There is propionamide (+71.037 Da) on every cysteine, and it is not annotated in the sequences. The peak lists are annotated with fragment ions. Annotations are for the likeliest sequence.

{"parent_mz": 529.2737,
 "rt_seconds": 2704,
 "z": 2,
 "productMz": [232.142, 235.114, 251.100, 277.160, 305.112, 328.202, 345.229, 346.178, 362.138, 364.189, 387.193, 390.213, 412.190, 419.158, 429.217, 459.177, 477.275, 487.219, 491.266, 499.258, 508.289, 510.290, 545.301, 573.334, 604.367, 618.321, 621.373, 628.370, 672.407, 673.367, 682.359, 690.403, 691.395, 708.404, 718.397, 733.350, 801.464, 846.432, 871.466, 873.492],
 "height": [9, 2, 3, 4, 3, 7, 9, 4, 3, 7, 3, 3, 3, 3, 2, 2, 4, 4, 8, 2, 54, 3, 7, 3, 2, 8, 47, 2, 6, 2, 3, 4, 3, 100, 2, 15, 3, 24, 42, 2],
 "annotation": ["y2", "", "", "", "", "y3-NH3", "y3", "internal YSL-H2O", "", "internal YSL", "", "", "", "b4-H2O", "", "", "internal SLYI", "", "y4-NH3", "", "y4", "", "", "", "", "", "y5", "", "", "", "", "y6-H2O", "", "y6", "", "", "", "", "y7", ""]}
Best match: GEYSLYIGR - 99%
Modified residues: none
Formula: C48H72N12O15
Calculated mass: 1056.5240 Da
Share of listed intensity explained: 71%
Bond coverage: 6 of 8
Protein match: Serum amyloid P-component (APCS, P02743)
Organism: Homo sapiens
Observed mass: 1056.533 Da
Order taken from the database: G1-E2, G8-R9

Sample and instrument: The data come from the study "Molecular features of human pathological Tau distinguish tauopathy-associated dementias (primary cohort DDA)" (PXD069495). The sample comes from Homo sapiens. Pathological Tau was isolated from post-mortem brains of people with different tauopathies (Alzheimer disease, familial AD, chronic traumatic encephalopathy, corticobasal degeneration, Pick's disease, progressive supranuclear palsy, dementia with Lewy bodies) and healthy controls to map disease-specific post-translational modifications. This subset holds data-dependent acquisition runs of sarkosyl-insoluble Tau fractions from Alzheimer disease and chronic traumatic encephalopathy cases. Experimental condition: material: cerebral cortex; clinical group: Alzheimer disease; extract: sarkosyl-insoluble fraction. Protease: trypsin. Acquisition instrument: timsTOF Pro.